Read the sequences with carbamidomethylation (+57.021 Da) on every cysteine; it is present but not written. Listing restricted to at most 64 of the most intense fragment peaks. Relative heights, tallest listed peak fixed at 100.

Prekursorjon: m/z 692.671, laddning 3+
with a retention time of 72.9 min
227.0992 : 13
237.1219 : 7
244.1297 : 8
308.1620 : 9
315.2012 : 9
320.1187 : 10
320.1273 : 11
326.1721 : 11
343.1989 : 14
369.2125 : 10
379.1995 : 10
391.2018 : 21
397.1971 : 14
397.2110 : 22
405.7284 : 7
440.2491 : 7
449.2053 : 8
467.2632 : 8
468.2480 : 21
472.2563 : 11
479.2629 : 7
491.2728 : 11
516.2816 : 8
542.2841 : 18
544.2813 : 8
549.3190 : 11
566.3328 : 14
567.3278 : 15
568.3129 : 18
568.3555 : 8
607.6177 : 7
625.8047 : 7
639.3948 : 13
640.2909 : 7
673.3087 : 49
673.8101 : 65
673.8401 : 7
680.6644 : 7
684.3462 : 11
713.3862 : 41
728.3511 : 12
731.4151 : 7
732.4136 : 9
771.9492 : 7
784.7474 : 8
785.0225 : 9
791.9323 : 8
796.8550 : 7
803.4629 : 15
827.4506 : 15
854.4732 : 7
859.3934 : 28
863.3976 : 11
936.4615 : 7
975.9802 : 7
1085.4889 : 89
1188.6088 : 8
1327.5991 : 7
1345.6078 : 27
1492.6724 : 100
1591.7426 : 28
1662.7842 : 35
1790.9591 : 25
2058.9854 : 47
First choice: QLTAAVFPYPEMADHMVR
Estimated confidence: high, 99%
Mods: none
Molecular formula: C93H142N24O26S2
Explained intensity: 53%
Backbone bonds with an ion: 9 of 17
Stretches of unproven order: Q1-T3, P8-Y9, P10-E11, A13-D14, H15-R18
Peak labels:
* 1492.6724 = y12
* 1085.4889 = y9
* 673.8101 = y11++ 13C
* 673.3087 = y11++
* 1662.7842 = y14
* 859.3934 = y7
* 1591.7426 = y13
* 1345.6078 = y11
* 397.2110 = b4-NH3
* 468.2480 = b5-NH3
* 542.2841 = y4
* 566.3328 = b6-H2O
* 343.1989 = b3
* 728.3511 = y6
* 326.1721 = b3-NH3
* 315.2012 = a3
* 467.2632 = b5-H2O
* 244.1297 = int(TAA)
* 731.4151 = b7
* 1327.5991 = y11-H2O
* 640.2909 = y5-NH3

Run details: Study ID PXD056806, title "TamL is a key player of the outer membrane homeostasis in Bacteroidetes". Species: Flavobacterium johnsoniae. Sample conditions: medium: CYE medium. The sample was digested using trypsin. For these measurements the instrument was timsTOF Pro.